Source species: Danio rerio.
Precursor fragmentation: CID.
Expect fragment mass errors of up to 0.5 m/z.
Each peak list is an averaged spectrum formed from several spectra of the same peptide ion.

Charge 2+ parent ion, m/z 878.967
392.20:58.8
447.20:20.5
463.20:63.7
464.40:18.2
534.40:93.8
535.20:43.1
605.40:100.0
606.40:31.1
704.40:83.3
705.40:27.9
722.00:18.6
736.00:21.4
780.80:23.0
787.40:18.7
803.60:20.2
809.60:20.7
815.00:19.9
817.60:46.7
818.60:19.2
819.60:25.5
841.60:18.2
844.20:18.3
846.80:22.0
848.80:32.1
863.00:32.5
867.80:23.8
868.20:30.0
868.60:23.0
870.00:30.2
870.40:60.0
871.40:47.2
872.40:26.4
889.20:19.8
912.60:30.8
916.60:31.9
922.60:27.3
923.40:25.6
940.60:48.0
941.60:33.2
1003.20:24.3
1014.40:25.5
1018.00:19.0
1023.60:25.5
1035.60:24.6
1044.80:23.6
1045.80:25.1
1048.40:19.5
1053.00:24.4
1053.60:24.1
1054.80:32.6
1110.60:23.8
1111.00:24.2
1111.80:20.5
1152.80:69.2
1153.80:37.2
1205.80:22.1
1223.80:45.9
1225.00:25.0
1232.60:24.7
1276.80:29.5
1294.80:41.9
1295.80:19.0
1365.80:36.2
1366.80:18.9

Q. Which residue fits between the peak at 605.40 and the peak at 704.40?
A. They sit 99.00 apart, and that matches valine (V) (residue mass 99.07).

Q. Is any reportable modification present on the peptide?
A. Yes, the peptide has carbamidomethylation on C15.

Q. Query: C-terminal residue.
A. Residue: arginine (R).

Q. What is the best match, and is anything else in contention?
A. LIEGLGEEVIVAAAC[+57.0215]GR
P(correct): 99%
Other possibilities: none

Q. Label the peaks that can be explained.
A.
392.20 y3+
463.20 y4+
464.40 y4+ iso1
534.40 y5+
605.40 y6+
606.40 y6+ iso1
704.40 y7+
705.40 y7+ iso1
817.60 y8+
818.60 y8+ iso1
841.60 b8+
870.40 p-H2O++
916.60 y9+
922.60 b9-H2O+
940.60 b9+
941.60 b9+ iso1
1035.60 b10-H2O+
1053.60 b10+
1152.80 b11+
1153.80 b11+ iso1
1205.80 b12-H2O+
1223.80 b12+
1225.00 b12+ iso1
1276.80 b13-H2O+
1294.80 b13+
1295.80 b13+ iso1
1365.80 b14+
1366.80 b14+ iso1

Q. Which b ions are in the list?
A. b8, b9, b10, b11, b12, b13 and b14.

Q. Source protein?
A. Protein RCC2 homolog (rcc2, Q6NYE2), residues 168 to 184.

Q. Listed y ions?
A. y3, y4, y5, y6, y7, y8 and y9.